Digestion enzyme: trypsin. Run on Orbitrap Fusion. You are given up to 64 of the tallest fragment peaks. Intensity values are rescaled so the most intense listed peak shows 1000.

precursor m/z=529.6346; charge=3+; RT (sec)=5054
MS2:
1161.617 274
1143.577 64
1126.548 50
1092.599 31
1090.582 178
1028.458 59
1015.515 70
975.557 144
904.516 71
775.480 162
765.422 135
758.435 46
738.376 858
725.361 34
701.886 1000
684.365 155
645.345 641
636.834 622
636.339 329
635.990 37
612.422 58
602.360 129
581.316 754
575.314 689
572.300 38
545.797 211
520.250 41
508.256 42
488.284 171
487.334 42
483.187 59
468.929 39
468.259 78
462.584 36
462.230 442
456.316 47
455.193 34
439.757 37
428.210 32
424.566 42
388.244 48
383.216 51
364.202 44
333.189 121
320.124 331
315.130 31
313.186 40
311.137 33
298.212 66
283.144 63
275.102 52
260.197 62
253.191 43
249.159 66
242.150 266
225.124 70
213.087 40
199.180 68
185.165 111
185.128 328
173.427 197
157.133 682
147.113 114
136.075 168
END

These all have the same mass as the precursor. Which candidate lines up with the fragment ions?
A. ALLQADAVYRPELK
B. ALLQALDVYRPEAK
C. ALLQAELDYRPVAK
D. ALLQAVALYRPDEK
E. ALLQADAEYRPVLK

E, i.e. ALLQADAEYRPVLK. b and y ions with a match: 14 for A, 10 for B, 10 for C, 10 for D and 18 for E.

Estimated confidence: 0.99
Ions assigned: 701.886 is y12++; 581.316 is y10++; 157.133 is a2; 645.345 is y11++; 636.834 is y11-NH3++; 636.339 is y11-H2O++; 185.128 is b2; 1161.617 is y10; 242.150 is internal LQ; 545.797 is y9++; 1090.582 is y9; 488.284 is y8++; 136.075 is immonium Y; 775.480 is y6; 975.557 is y8; 147.113 is y1; 468.259 is y12+++; 904.516 is y7; 298.212 is b3; 260.197 is y2; 612.422 is y5; 388.244 is y6++; 456.316 is y4; 758.435 is y13++; 520.250 is internal AEYR; 313.186 is internal LQA; 428.210 is internal LQAD; 315.130 is internal QAD